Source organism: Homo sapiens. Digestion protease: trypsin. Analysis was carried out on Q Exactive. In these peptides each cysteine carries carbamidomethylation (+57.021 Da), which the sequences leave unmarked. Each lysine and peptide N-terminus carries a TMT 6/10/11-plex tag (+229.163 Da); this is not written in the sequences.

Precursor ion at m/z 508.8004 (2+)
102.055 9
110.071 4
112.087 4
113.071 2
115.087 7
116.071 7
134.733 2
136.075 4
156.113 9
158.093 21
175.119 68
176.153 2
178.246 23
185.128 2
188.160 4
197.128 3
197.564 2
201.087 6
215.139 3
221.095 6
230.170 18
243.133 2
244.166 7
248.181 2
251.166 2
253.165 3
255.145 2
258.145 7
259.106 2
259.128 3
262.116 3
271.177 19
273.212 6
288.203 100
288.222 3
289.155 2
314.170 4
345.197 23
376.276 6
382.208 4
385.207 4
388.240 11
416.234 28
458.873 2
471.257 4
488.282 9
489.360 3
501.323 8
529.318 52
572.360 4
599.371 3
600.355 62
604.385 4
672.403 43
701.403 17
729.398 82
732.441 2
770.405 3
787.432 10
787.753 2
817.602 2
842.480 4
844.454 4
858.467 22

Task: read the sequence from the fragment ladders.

In neutral form, the 2+ precursor at m/z 508.8004 has a mass of 1015.586 Da.

y ions in order from the C-terminus, measured from water plus a proton (19.018):
y1 175.119: +156.101 = R
y2 288.203: +113.084 = L/I
y4 488.282: +200.079 = tentatively A + E, order unknown
y6 672.403: +184.121 = tentatively A + L/I, order unknown
From the final y ion to the full peptide (MH+): 344.19 = D with the terminal +229.16

Start at 1.007 (a proton) and follow the b series from the N-terminus:
b1 345.197: +344.190 = D with the terminal +229.16
b2 416.234: +71.037 = A
b3 529.318: +113.084 = L/I
b4 600.355: +71.037 = A
b5 729.398: +129.043 = E
b6 842.480: +113.082 = L/I
End of the b ladder to MH+ - H2O: 156.10 = R

The matched peptide reads DAIAEIR and has a calculated mass of 1015.586 Da. The steps do not tell L from I, so the letters chosen there are not shown by the ladders.

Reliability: high
Fragment annotation:
102.06 immonium E
112.09 immonium R-NH3
158.09 y1-NH3
175.12 y1
185.13 int(AI)
201.09 int(AE)
215.14 int(EI-CO)
230.17 cleaved tag
243.13 int(EI)
271.18 y2-NH3
288.20 y2
314.17 int(IAE)
345.20 b1
385.21 int(AIAE)
388.24 a2
416.23 b2
471.26 y4-NH3
488.28 y4
501.32 a3
529.32 b3
572.36 a4
600.36 b4
672.40 y6
701.40 a5
729.40 b5
842.48 b6